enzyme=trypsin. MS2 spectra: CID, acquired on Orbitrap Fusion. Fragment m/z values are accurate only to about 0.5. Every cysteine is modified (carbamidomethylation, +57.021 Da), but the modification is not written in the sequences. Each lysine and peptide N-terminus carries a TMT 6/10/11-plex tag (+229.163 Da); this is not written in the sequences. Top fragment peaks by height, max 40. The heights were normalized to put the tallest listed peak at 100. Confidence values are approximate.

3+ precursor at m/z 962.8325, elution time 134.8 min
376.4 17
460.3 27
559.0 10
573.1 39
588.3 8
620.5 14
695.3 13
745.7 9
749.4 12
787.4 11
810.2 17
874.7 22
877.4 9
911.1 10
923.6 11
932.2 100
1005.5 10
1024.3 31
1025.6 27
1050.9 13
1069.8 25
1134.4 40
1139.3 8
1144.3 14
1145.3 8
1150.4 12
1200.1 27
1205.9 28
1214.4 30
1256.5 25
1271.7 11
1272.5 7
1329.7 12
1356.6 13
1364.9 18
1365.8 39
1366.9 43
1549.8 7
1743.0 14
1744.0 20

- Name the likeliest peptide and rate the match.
  1) DDQGAAKPFTEEDFQEMIK (0.99)

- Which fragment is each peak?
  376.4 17 y1
460.3 27 b2
559.0 10 n/a
573.1 39 b7++
588.3 8 b3
620.5 14 y3
695.3 13 n/a
745.7 9 b10++
749.4 12 y4
787.4 11 b6
810.2 17 b11++
874.7 22 b12++
877.4 9 n/a
911.1 10 n/a
923.6 11 n/a
932.2 100 b13++
1005.5 10 b14++
1024.3 31 n/a
1025.6 27 n/a
1050.9 13 y13++
1069.8 25 b15++
1134.4 40 b16++
1139.3 8 n/a
1144.3 14 n/a
1145.3 8 n/a
1150.4 12 y16++
1200.1 27 n/a
1205.9 28 n/a
1214.4 30 y17++
1256.5 25 b18++
1271.7 11 y18++
1272.5 7 n/a
1329.7 12 n/a
1356.6 13 n/a
1364.9 18 n/a
1365.8 39 n/a
1366.9 43 n/a
1549.8 7 n/a
1743.0 14 y12
1744.0 20 n/a